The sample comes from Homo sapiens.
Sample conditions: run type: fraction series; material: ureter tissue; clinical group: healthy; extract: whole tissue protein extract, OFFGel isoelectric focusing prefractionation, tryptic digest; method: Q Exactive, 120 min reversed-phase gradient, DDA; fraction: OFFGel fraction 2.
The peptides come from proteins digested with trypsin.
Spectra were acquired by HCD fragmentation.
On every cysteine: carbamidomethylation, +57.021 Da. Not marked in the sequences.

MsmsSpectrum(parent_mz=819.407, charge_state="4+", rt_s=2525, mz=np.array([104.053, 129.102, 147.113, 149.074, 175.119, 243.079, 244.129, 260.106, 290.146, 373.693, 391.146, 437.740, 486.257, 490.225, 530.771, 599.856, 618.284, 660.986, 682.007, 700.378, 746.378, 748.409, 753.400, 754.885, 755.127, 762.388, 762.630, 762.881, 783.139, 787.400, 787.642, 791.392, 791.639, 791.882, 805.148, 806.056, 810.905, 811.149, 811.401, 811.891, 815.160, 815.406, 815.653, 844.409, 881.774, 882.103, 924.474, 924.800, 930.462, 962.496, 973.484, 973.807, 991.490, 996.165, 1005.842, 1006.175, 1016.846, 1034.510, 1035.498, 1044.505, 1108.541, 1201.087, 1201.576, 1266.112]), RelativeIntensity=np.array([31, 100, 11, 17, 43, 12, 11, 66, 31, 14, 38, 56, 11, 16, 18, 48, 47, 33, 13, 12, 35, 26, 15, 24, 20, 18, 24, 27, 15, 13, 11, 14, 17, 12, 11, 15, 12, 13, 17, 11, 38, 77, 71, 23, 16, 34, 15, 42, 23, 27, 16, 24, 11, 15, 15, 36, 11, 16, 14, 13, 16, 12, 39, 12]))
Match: MQMLKLDKENAIDRAEQAEADKKQAEDR (prob. 0.90)
Explained intensity: 48%
Cleavages seen: 12 of 27
From protein: Tropomyosin beta chain (TPM2, P07951)
Position in protein: 8-35
Taxon: Homo sapiens
Residues whose order the peaks leave open: M1-Q2, L6-N10, A11-E19, A20-D21, A25-E26
Labelled peaks: 104.053 = immonium M | 175.119 = y1 | 243.079 = b2-NH3 | 260.106 = b2 | 290.146 = y2 | 373.693 = y6++ | 391.146 = b3 | 437.740 = y7++ | 486.257 = b8-NH3++ | 490.225 = y4 | 530.771 = y9++ | 618.284 = y5 | 682.007 = y18+++ | 746.378 = y6 | 815.160 = precursor-NH3++++ | 815.406 = precursor-NH3++++ isotope | 815.653 = precursor-NH3++++ 2nd isotope | 881.774 = y23+++ | 882.103 = y23+++ isotope | 924.474 = y24+++ | 1005.842 = y26+++ | 1006.175 = y26+++ isotope | 1034.510 = b18-H2O++ | 1201.087 = b21++